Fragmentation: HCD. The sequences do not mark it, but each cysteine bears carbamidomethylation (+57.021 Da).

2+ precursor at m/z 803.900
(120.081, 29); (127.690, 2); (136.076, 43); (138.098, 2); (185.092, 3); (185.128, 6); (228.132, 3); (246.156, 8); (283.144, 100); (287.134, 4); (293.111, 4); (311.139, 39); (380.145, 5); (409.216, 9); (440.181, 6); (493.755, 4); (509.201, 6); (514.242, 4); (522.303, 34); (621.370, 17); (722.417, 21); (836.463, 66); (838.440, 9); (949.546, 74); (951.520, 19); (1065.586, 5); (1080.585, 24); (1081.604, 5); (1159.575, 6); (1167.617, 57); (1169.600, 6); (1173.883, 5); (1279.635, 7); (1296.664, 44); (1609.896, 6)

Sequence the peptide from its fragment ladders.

Precursor neutral mass is 1605.785 Da (m/z 803.900, charge state 2+).

y series, reading in from the C-terminus, initial value water plus a proton (19.018):
y2 246.156: +227.138 = tentatively A + R, or L/I + N, or Q + V, order unknown
y3 409.216: +163.060 = Y
y4 522.303: +113.087 = L/I
y5 621.370: +99.067 = V
y6 722.417: +101.047 = T
y7 836.463: +114.046 = N
y8 949.546: +113.083 = L/I
y9 1080.585: +131.039 = M
y10 1167.617: +87.032 = S
y11 1296.664: +129.047 = E
MH+ minus the last y ion: 310.13 = tentatively F + Y, order unknown

b-ion ladder, read starting at the N-terminus, from a single proton (1.007):
b2 311.139: +310.132 = tentatively F + Y, order unknown
b3 440.181: +129.042 = E

That gives [gap 310.132]ESMLNTVLY[gap 227.138]; these steps do not settle the rest. Read L as L or I.

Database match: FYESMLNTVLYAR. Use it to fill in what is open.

FY weighs 310.132, for the gap of 310.132.
AR weighs 227.138, for the gap of 227.138.
Calculated mass 1605.786 Da; observed 1605.785 Da.

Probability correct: 0.99
Ions assigned: 283.144: a2; 949.546: y8; 836.463: y7; 1167.617: y10; 1296.664: y11; 136.076: imm(Y); 311.139: b2; 522.303: y4; 120.081: imm(F); 1080.585: y9; 722.417: y6; 621.370: y5; 409.216: y3; 246.156: y2; 1279.635: y11-NH3; 509.201: b4-H2O; 440.181: b3; 380.145: int(YES); 293.111: int(YE); 228.132: int(LN)